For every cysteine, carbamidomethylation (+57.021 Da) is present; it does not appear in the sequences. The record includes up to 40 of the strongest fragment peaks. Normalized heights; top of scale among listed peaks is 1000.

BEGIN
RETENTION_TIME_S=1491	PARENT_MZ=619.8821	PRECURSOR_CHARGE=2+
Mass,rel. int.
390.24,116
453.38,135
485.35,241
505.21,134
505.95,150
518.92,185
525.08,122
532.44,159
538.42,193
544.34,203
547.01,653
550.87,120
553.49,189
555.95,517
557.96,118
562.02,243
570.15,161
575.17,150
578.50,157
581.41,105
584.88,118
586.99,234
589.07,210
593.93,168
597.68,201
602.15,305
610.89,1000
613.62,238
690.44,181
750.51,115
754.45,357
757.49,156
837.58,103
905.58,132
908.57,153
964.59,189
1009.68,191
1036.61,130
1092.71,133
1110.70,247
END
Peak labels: 485.35 -> y4 | 613.62 -> y5 | 750.51 -> y6 | 837.58 -> y7 | 908.57 -> y8 | 1009.68 -> y9 | 1110.70 -> y10 | 555.95 -> y10^2+ | 754.45 -> b7 | 964.59 -> b9 | 1092.71 -> b10 | 547.01 -> b10^2+ or y10-H2O^2+ | 610.89 -> precursor-H2O^2+
Putative IDs:
* KTTASHKPLKK	99%
PTMs: none
Molecular formula: C55H99N17O15
Error: -0.8 ppm
Share of listed intensity explained: 48%
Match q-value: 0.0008
Neutral mass: 1237.750 Da
Stretches of unproven order: P8-L9

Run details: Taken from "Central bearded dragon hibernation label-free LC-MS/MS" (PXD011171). Species: Pogona vitticeps. Digested with trypsin. Which instrument? Orbitrap Fusion Lumos. Fragment tolerance: 0.5 m/z.